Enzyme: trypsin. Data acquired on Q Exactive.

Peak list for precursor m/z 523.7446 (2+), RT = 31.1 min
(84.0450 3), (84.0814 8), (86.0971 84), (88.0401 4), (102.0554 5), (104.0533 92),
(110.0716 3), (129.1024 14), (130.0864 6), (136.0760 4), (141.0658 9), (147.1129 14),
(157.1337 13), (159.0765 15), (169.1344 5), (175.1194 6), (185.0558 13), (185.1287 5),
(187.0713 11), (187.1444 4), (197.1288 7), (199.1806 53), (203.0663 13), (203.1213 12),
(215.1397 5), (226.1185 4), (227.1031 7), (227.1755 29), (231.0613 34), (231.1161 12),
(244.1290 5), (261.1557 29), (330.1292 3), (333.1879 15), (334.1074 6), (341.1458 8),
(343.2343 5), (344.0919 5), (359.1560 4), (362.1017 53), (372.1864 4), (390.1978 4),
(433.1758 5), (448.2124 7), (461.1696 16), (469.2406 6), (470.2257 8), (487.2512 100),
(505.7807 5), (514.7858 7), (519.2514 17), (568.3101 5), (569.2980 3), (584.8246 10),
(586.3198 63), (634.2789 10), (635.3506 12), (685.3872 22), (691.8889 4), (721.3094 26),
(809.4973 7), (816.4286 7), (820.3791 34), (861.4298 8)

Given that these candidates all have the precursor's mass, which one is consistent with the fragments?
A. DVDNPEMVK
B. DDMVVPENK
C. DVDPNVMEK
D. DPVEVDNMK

Option B, DDMVVPENK. b and y ions matched: 2 for A, 11 for B, 2 for C and 1 for D.

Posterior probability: 99%
Fragment assignments:
imm E-H2O	84.05
imm K-NH3	84.08
a1+	88.04
imm E	102.06
imm M	104.05
y1-H2O+	129.10
y1-NH3+	130.09
y1+	147.11
int. VP-CO	169.13
int. VP	197.13
a2+	203.07
int. MV-CO	203.12
int. PE	227.10
b2+	231.06
int. MV	231.12
y4++	244.13
y2+	261.16
a3+	334.11
int. PEN	341.15
b3-H2O+	344.09
b3+	362.10
y3-H2O+	372.19
y3+	390.20
a4+	433.18
b4+	461.17
y4-H2O+	469.24
y4-NH3+	470.23
y4+	487.25
y5-H2O+	568.31
y5-NH3+	569.30
y5+	586.32
y6+	685.39
y7+	816.43